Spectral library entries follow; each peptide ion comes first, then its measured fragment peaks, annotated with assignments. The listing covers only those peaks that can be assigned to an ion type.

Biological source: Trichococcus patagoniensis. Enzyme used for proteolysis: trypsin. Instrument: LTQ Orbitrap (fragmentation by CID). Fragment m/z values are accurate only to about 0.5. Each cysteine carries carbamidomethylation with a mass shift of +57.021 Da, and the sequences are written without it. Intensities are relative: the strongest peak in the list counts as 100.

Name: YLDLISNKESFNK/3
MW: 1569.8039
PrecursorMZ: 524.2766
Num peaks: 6
249.0 13 a2
495.1 3 y4
533.7 6 y9^2
624.1 4 y5
647.8 100 y11^2
953.4 2 y8
Match probability: 99%

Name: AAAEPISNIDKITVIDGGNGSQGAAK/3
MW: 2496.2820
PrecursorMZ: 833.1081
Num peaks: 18
618.1 28 y7
638.1 19 y14^2
703.3 75 b14-H2O^2
712.4 29 b14^2
719.2 35 y22^3
732.3 30 y8
769.2 52 b15^2
816.3 73 y17^2
846.2 73 y10
961.3 52 y11
962.4 18 y11 M+1
1003.5 23 b21-H2O^2
1074.4 59 y12
1078.4 26 y22^2
1140.2 77 b24^2
1167.3 40 b25-H2O^2
1175.8 100 b25^2
1178.1 20 y24^2
Match probability: 99%

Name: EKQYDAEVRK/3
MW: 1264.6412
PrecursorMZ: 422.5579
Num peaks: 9
301.7 100 y5^2
303.1 6 y2
359.2 11 y6^2 or b6-H2O^2
402.4 18 y3
416.5 80 prec-H2O^3
504.9 31 y8^2
602.3 8 y5
664.3 13 b5
717.2 10 y6 or b6-H2O
Match probability: 99%